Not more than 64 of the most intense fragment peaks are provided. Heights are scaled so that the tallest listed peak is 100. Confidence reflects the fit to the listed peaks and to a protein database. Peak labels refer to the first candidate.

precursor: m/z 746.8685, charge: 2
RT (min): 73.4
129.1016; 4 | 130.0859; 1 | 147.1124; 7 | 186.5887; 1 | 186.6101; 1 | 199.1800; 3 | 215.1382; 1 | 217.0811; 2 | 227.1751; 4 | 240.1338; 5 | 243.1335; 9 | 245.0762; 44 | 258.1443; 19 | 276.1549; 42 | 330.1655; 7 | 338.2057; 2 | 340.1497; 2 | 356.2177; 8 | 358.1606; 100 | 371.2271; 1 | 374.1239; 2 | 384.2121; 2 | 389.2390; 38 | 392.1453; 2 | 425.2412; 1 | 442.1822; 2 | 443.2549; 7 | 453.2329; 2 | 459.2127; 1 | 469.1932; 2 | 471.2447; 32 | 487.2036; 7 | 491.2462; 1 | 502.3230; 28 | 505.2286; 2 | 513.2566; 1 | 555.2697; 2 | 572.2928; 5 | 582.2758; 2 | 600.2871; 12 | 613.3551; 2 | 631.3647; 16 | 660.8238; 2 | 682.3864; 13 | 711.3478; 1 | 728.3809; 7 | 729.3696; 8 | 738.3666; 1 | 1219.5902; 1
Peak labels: 147.1124 (y1 +K), 491.2462 (y4 +TQD), 1219.5902 (y10), 660.8238 (y11²⁺ +T), 711.3478 (y12²⁺ +T), 129.1016 (y1-H2O), 130.0859 (y1-NH3)
Assignment: ATTGEWDKLTQDK
Chance of being right: 0.75
Precursor neutral mass: 1491.722 Da

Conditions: Cleavage enzyme: trypsin. Note that fragmentation was by HCD.